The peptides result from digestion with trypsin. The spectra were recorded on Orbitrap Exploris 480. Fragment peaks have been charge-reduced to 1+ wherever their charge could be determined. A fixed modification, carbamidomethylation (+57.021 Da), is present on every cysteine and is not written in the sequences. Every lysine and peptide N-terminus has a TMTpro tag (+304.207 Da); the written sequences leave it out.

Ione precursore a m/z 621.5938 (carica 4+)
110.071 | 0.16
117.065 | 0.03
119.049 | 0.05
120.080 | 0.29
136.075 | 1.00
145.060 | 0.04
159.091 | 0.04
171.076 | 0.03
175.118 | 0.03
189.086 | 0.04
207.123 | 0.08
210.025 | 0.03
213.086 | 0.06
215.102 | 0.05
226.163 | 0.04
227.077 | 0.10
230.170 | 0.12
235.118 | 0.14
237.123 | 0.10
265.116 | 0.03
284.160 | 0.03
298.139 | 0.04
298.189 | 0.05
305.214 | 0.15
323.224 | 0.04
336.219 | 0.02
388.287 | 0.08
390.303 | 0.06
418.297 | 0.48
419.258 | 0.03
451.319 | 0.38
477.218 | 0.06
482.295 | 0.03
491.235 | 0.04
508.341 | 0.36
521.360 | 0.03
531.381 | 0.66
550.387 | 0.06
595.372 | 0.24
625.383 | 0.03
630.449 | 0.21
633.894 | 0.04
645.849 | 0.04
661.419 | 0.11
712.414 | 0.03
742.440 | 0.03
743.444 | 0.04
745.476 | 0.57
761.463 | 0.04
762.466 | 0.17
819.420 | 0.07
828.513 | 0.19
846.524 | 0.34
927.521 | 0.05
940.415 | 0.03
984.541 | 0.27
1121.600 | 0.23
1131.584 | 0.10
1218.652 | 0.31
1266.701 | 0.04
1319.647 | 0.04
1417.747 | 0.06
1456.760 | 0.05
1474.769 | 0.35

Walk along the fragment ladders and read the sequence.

The 4+ precursor at m/z 621.5938 corresponds to a neutral mass of 2482.346 Da.

y series from the C-terminal end, starting value H2O + H+ (19.018):
y1 451.319: +432.301 = K(+304.21)
y2 508.341: +57.022 = G
y3 595.372: +87.031 = S
y4 742.440: +147.068 = F
y? 927.521: +185.081 = tentatively A + N, or G + Q, order unknown
y? 984.541: +57.020 = G
y? 1121.600: +137.059 = H
y? 1218.652: +97.052 = P
y? 1417.747: +199.095 = tentatively A + Q, order unknown
y? 1474.769: +57.022 = G
What is left from the last y ion to MH+: 1008.58 = residues left unassigned

b fragments, read from the N-terminus, starting with one proton (1.007):
b1 418.297: +417.290 = L/I with the terminal +304.21
b2 531.381: +113.084 = L/I
b3 630.449: +99.068 = V
b4 745.476: +115.027 = D
b5 846.524: +101.048 = T

The complement of y 1474.769 lies 163.07 from b 846.524: Y

Reading, N- to C-terminus: LLVDTYG{199.095}PHG{185.081}FSGK (unresolved stretches are given as masses). Each L may be isoleucine.

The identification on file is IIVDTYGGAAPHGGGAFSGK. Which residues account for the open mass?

The gap of 199.095 is GAA, calculated 199.096.
The gap of 185.081 is GGA, calculated 185.080.
Calculated mass 2482.347 Da; observed 2482.346 Da.

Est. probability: 99%
Fragment assignments:
mz,ion
110.07,imm. H
117.07,int SG-CO
120.08,imm. F
136.08,imm. Y
145.06,int SG
207.12,int PH-CO
215.10,int VD
226.16,y1++
235.12,int PH
237.12,int TY-CO
265.12,int TY
298.19,y3++
305.21,intact tag
390.30,a1+
418.30,b1+
451.32,y1+
477.22,int PHGGGA
508.34,y2+
531.38,b2+
595.37,y3+
630.45,b3+
742.44,y4+
745.48,b4+
819.42,y15++
828.51,b5-H2O+
846.52,b5+
927.52,y7+
984.54,y8+
1121.60,y9+
1218.65,y10+
1417.75,y13+
1456.76,y14-H2O+
1474.77,y14+